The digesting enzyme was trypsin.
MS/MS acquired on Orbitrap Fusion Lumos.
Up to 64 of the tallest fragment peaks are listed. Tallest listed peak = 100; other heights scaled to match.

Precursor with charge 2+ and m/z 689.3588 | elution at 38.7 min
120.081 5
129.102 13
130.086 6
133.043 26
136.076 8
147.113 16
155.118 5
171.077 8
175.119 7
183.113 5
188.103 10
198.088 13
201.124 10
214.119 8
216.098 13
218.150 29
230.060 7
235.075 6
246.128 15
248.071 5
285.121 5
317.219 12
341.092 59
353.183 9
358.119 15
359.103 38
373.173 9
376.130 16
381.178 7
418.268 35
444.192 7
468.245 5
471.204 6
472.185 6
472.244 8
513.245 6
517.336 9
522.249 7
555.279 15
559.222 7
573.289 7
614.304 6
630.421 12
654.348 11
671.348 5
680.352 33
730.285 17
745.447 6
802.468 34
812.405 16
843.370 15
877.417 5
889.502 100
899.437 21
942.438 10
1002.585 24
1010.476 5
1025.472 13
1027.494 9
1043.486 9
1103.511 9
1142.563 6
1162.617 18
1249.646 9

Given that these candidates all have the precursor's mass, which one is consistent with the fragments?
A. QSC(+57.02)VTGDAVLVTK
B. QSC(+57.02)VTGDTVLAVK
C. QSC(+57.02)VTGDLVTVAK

QSC(+57.02)VTGDLVTVAK, option C.

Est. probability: 99%
Fragment assignments:
- y1+, 147.113
- y2+, 218.150
- y3+, 317.219
- y4+, 418.268
- y5+, 517.336
- y6+, 630.421
- y7+, 745.447
- y8+, 802.468
- y10+, 1002.585
- y11+, 1162.617
- y12+, 1249.646
- b2+, 216.098
- b3+, 376.130
- y1-H2O+, 129.102
- y1-NH3+, 130.086
- y2-NH3+, 201.124
- b2-H2O+, 198.088
- b3-H2O+, 358.119
- b3-NH3+, 359.103
- b5-NH3+, 559.222
- b7-H2O+, 730.285
- b8-H2O+, 843.370
- b9-H2O+, 942.438
- b10-H2O+, 1043.486
- b11-H2O+, 1142.563
- a2+, 188.103
- precursor-H2O++, 680.352
- SC(+57.02)-H2O internal, 230.060
- SC(+57.02) internal, 248.071
- VTGD internal, 373.173
- immonium C(cam), 133.043